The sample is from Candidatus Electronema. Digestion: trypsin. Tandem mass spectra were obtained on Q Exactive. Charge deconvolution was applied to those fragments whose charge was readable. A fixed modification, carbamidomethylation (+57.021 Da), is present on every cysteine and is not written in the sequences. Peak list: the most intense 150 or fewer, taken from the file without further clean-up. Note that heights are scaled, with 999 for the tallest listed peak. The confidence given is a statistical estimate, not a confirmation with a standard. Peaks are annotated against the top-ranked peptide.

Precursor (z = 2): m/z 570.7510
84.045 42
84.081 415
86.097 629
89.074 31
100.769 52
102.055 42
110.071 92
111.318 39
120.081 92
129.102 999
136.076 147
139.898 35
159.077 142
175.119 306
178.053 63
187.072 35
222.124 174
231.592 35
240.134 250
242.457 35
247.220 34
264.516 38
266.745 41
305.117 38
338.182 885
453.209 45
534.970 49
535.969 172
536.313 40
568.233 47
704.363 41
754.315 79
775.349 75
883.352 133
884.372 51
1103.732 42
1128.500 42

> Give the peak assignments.
  175.119 y1 +R
  338.182 y2 +Y
  453.209 y3 +D
  568.233 y4 +D
  754.315 y5 +W
  883.352 y6 +E
  240.134 b2-18
  102.055 a1
  84.045 imm E-18
  84.081 imm K-17
  136.076 imm Y

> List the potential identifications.
EKEWDDYR (high)

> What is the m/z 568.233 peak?
m/z 568.233 is assigned as y4, that is, the last 4 residues (DDYR), charge 1+.

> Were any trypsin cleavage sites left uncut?
1 skipped, after K2.

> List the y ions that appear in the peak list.
y1, y2, y3, y4, y5 and y6.

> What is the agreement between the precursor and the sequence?
Expected m/z 570.7515; deviation -0.8 ppm.